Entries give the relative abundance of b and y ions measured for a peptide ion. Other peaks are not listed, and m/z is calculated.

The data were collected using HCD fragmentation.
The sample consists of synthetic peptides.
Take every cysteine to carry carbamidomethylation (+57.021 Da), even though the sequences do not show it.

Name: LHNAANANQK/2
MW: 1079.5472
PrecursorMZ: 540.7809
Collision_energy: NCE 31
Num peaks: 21
147.113 9 y1
251.150 100 b2
275.171 5 y2
311.159 2 b6++
346.677 1 b7++
365.193 16 b3
389.214 10 y3
436.230 6 b4
460.251 8 y4
467.728 2 b9++
484.239 68 y9++
507.267 5 b5
574.294 10 y5
621.310 6 b6
645.331 17 y6
692.347 8 b7
716.369 26 y7
806.390 6 b8
830.411 91 y8
934.449 2 b9
967.470 2 y9

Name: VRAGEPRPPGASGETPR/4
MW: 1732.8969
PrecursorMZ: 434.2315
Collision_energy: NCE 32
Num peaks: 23
136.589 4 y2++
175.119 32 y1
187.113 3 y3++
256.177 4 b2
257.143 3 b5++
272.172 46 y2
373.219 51 y3
383.720 12 b7++
384.235 9 b4
432.246 15 b8++
436.217 3 y9++
484.743 2 y10++
488.251 5 b15+++
502.262 35 y4
509.283 100 b10++
513.278 43 b5
544.802 96 b11++
559.283 59 y5
588.318 20 b12++
611.320 6 y12++
616.828 27 b13++
646.315 21 y6
681.350 18 b14++

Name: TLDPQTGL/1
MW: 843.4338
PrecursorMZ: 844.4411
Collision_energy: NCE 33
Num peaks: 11
189.123 5 y2
215.139 6 b2
290.171 4 y3
330.166 17 b3
418.230 7 y4
427.219 3 b4
515.282 100 y5
555.277 11 b5
630.309 12 y6
656.325 17 b6
713.346 6 b7

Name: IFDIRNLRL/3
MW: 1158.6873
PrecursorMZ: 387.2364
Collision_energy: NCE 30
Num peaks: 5
288.203 1 y2
336.219 40 y5++
392.761 100 y6++
450.275 25 y7++
523.809 72 y8++

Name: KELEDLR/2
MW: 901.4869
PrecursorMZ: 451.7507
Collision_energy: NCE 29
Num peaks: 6
175.119 7 y1
258.145 11 b2
371.229 9 b3
532.273 56 y4
645.357 100 y5
774.399 83 y6

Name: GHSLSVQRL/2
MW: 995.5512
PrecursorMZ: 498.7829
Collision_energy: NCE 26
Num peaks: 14
195.088 84 b2
282.120 22 b3
288.203 2 y2
395.204 6 b4
416.262 6 y3
433.236 9 b8++
470.272 12 y8++
482.236 4 b5
515.330 8 y4
581.304 2 b6
602.362 31 y5
709.363 1 b7
715.446 34 y6
802.478 100 y7

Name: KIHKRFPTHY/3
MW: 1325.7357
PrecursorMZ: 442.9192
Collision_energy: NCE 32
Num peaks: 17
182.081 51 y1
242.186 4 b2
319.140 21 y2
332.224 1 b5++
379.245 3 b3
405.758 2 b6++
410.709 3 y6++
420.188 2 y3
474.756 13 y7++
504.809 5 b8++
517.241 6 y4
543.286 100 y8++
573.338 33 b9++
599.828 66 y9++
664.309 4 y5
820.410 5 y6
948.505 10 y7

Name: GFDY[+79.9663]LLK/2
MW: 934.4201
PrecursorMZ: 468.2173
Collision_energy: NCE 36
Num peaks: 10
147.113 49 y1
205.097 23 b2
260.197 55 y2
320.124 13 b3
373.281 20 y3
439.707 3 y6++
563.154 6 b4
616.311 33 y4
731.338 100 y5
878.406 1 y6

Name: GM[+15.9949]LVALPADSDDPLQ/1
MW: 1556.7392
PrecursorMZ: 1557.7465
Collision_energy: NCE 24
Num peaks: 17
357.213 3 y3
488.254 2 b5
601.338 17 b6
698.391 1 b7
769.428 6 b8
789.326 2 y7
884.455 6 b9
957.416 100 y9
971.487 3 b10
1070.500 20 y10
1086.514 5 b11
1141.537 14 y11
1201.541 24 b12
1240.606 2 y12
1298.593 2 b13
1353.690 2 y13
1411.677 16 b14

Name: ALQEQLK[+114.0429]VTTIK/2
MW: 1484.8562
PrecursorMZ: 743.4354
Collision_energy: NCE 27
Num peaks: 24
147.113 28 y1
185.128 30 b2
260.197 15 y2
313.187 45 b3
361.245 29 y3
442.230 26 b4
462.292 61 y4
522.824 3 y8++
561.361 51 y5
570.288 22 b5
587.346 7 y9++
651.375 61 y10++
683.372 26 b6
707.917 22 y11++
803.499 82 y6
916.583 73 y7
925.510 15 b7
1024.579 20 b8
1044.641 60 y8
1125.626 8 b9
1173.684 100 y9
1226.674 4 b10
1301.742 28 y10
1339.758 6 b11

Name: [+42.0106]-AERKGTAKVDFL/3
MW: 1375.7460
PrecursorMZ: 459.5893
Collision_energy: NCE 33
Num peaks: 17
132.102 87 y1
279.170 26 y2
292.661 9 b5++
378.704 3 b7++
399.199 13 b3
442.751 73 b8++
492.285 54 b9++
527.294 25 b4
549.799 100 b10++
567.835 3 y10++
584.315 13 b5
623.333 59 b11++
632.356 16 y11++
685.363 7 b6
756.400 24 b7
884.495 14 b8
983.563 3 b9

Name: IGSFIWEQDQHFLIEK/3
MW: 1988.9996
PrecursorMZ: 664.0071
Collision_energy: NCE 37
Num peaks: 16
147.113 44 y1
171.113 58 b2
258.145 100 b3
276.155 41 y2
389.239 30 y3
405.213 21 b4
502.324 17 y4
643.822 7 y10++
649.392 22 y5
736.862 17 y11++
786.451 22 y6
914.509 17 y7
1029.536 9 y8
1157.595 16 y9
1286.638 40 y10
1472.717 24 y11

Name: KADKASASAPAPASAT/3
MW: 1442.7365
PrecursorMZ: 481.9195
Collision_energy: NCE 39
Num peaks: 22
120.066 100 y1
191.103 26 y2
200.139 5 b2
278.135 2 y3
315.166 18 b3
336.687 4 b7++
380.203 6 b8++
415.722 27 b9++
443.261 11 b4
446.225 7 y5
464.248 46 b10++
499.767 58 b11++
514.298 12 b5
548.293 5 b12++
583.812 1 b13++
601.330 8 b6
672.367 14 b7
685.352 1 y8
759.400 12 b8
830.437 54 b9
927.489 7 b10
998.527 35 b11